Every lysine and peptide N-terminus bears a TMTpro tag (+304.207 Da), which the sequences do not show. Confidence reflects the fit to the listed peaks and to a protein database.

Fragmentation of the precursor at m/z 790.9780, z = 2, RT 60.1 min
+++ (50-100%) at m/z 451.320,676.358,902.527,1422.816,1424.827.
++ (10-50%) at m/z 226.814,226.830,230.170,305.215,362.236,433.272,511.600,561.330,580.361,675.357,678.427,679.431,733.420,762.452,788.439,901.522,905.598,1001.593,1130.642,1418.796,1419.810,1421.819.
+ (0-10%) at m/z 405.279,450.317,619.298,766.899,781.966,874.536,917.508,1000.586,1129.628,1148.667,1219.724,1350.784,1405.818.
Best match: GAQDIIVEK
Confidence: tentative, 50%
Other possibilities: GAQDILVEK [tentative, 50%]
Leucine and isoleucine cannot be told apart here.
Observed mass: 1579.941 Da
Annotation, assuming the first:
305.215 → cleaved tag
362.236 → b1
405.279 → a2
433.272 → b2
451.320 → y1
561.330 → b3
580.361 → y2
676.358 → b4
679.431 → y3
781.966 → prec-H2O++
874.536 → a6
902.527 → b6
905.598 → y5
1001.593 → b7
1130.642 → b8
1219.724 → y8

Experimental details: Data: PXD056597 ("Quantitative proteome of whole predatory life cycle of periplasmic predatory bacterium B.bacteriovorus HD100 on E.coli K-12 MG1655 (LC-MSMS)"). The sample was taken from Bdellovibrio bacteriovorus HD100. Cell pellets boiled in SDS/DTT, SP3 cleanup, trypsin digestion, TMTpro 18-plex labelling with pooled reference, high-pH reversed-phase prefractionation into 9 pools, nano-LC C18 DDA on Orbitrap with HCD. The protease here was trypsin. The spectra were recorded on Orbitrap Fusion Lumos.